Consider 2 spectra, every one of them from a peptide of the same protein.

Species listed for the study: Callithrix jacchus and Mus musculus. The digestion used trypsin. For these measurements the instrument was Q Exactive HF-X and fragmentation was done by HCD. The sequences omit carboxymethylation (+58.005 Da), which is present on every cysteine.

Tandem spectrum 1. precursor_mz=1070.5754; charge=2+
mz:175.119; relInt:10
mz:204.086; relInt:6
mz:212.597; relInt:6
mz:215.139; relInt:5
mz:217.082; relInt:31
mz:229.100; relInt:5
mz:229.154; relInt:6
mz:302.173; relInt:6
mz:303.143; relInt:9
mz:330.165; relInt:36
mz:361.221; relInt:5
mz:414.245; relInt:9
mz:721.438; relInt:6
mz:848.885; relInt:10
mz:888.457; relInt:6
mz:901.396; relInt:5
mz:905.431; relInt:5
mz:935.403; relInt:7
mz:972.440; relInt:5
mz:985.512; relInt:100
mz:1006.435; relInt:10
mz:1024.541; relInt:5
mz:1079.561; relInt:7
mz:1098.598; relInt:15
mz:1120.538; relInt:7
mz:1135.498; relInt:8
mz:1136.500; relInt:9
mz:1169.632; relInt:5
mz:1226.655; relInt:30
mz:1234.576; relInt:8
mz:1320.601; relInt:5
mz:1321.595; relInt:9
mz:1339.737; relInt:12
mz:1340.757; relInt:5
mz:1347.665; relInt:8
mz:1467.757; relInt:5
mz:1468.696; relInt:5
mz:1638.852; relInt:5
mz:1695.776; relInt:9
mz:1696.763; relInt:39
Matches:
  TLSLSGNQLGALPPQLCTLR | 99%
Annotated peaks:
mz:175.119; relInt:10; assignment:y1
mz:204.086; relInt:6; assignment:unassigned
mz:212.597; relInt:6; assignment:unassigned
mz:215.139; relInt:5; assignment:b2
mz:217.082; relInt:31; assignment:unassigned
mz:229.100; relInt:5; assignment:unassigned
mz:229.154; relInt:6; assignment:unassigned
mz:302.173; relInt:6; assignment:b3
mz:303.143; relInt:9; assignment:unassigned
mz:330.165; relInt:36; assignment:unassigned
mz:361.221; relInt:5; assignment:unassigned
mz:414.245; relInt:9; assignment:unassigned
mz:721.438; relInt:6; assignment:unassigned
mz:848.885; relInt:10; assignment:unassigned
mz:888.457; relInt:6; assignment:y7
mz:901.396; relInt:5; assignment:unassigned
mz:905.431; relInt:5; assignment:unassigned
mz:935.403; relInt:7; assignment:unassigned
mz:972.440; relInt:5; assignment:unassigned
mz:985.512; relInt:100; assignment:y8
mz:1006.435; relInt:10; assignment:unassigned
mz:1024.541; relInt:5; assignment:b11-H2O
mz:1079.561; relInt:7; assignment:unassigned
mz:1098.598; relInt:15; assignment:y9
mz:1120.538; relInt:7; assignment:unassigned
mz:1135.498; relInt:8; assignment:unassigned
mz:1136.500; relInt:9; assignment:unassigned
mz:1169.632; relInt:5; assignment:y10
mz:1226.655; relInt:30; assignment:y11
mz:1234.576; relInt:8; assignment:unassigned
mz:1320.601; relInt:5; assignment:unassigned
mz:1321.595; relInt:9; assignment:unassigned
mz:1339.737; relInt:12; assignment:y12
mz:1340.757; relInt:5; assignment:unassigned
mz:1347.665; relInt:8; assignment:unassigned
mz:1467.757; relInt:5; assignment:unassigned
mz:1468.696; relInt:5; assignment:unassigned
mz:1638.852; relInt:5; assignment:y15
mz:1695.776; relInt:9; assignment:unassigned
mz:1696.763; relInt:39; assignment:unassigned
Looks chimeric with: SEIIPMFSNLASDEQDSVR, 2+, precursor 1069.51. Ions: b2 217.082, b3 330.165, y3 361.221, y8 935.403, y9 1006.435, y12 1320.601

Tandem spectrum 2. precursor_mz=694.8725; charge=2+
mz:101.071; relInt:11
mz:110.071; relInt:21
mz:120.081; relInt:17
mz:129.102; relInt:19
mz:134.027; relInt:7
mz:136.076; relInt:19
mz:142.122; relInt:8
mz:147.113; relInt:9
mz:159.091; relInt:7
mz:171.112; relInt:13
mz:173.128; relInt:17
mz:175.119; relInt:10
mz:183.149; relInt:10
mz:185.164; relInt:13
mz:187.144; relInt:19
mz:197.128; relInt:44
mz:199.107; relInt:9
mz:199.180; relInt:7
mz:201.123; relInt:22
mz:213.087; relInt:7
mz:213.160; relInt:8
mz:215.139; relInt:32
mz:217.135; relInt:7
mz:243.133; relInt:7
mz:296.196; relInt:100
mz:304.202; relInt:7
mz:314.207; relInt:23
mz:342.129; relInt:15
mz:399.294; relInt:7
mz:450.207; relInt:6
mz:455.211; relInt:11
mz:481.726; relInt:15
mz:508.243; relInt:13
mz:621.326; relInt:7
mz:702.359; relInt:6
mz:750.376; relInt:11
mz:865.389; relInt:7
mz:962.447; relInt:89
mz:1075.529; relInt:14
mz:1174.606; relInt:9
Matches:
  LTVLPDEICSLK | 99%
Annotated peaks:
mz:101.071; relInt:11; assignment:unassigned
mz:110.071; relInt:21; assignment:unassigned
mz:120.081; relInt:17; assignment:unassigned
mz:129.102; relInt:19; assignment:y1-H2O
mz:134.027; relInt:7; assignment:unassigned
mz:136.076; relInt:19; assignment:unassigned
mz:142.122; relInt:8; assignment:unassigned
mz:147.113; relInt:9; assignment:y1
mz:159.091; relInt:7; assignment:unassigned
mz:171.112; relInt:13; assignment:unassigned
mz:173.128; relInt:17; assignment:int(TV-CO)
mz:175.119; relInt:10; assignment:unassigned
mz:183.149; relInt:10; assignment:unassigned
mz:185.164; relInt:13; assignment:int(VL-CO)
mz:187.144; relInt:19; assignment:a2
mz:197.128; relInt:44; assignment:b2-H2O
mz:199.107; relInt:9; assignment:unassigned
mz:199.180; relInt:7; assignment:unassigned
mz:201.123; relInt:22; assignment:int(TV)
mz:213.087; relInt:7; assignment:int(PD)
mz:213.160; relInt:8; assignment:int(VL)
mz:215.139; relInt:32; assignment:b2
mz:217.135; relInt:7; assignment:unassigned
mz:243.133; relInt:7; assignment:int(EI)
mz:296.196; relInt:100; assignment:b3-H2O
mz:304.202; relInt:7; assignment:unassigned
mz:314.207; relInt:23; assignment:b3
mz:342.129; relInt:15; assignment:int(PDE)
mz:399.294; relInt:7; assignment:unassigned
mz:450.207; relInt:6; assignment:unassigned
mz:455.211; relInt:11; assignment:int(LPDE)
mz:481.726; relInt:15; assignment:y8^2
mz:508.243; relInt:13; assignment:y4
mz:621.326; relInt:7; assignment:y5
mz:702.359; relInt:6; assignment:unassigned
mz:750.376; relInt:11; assignment:y6
mz:865.389; relInt:7; assignment:y7
mz:962.447; relInt:89; assignment:y8
mz:1075.529; relInt:14; assignment:y9
mz:1174.606; relInt:9; assignment:y10

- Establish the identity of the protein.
  Leucine-rich repeat-containing protein 57 (LRRC57, U3FXN8, Callithrix jacchus).

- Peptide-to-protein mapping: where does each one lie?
  LTVLPDEICSLK (74-85), TLSLSGNQLGALPPQLCTLR (112-131).

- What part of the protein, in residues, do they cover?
  The peptides include 32 of the 239 residues of the protein (13%).